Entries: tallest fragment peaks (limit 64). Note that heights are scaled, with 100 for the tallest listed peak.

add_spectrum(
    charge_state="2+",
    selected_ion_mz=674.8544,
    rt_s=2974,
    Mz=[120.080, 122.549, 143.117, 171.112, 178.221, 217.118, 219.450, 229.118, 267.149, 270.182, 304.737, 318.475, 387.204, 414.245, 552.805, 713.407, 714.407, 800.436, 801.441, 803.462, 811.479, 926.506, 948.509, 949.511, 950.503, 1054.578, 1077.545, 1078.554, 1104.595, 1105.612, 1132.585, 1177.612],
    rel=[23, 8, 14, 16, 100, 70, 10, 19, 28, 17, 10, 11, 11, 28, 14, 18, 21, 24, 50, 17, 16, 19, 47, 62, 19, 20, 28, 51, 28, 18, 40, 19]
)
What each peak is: 120.080 is imm F, 217.118 is y2, 267.149 is a2, 811.479 is y6, 926.506 is y7, 1104.595 is a8, 1132.585 is b8
Interpretation: FFQDK[+114.0429]RPVPT (confidence 90%)
Theoretical neutral mass: 1347.6935 Da; Explained intensity: 26%; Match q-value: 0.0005

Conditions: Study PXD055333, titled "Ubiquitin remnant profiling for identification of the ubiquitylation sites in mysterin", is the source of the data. The sample was sourced from Homo sapiens. Sample conditions: strain: HEK293T; material: cells; genotype: mysterin RZ finger mutant (H4509A) overexpression; extract: K-ε-GG ubiquitin remnant peptide enrichment. Protein digestion was performed with trypsin. MS/MS on Orbitrap Fusion Lumos, fragmentation by HCD.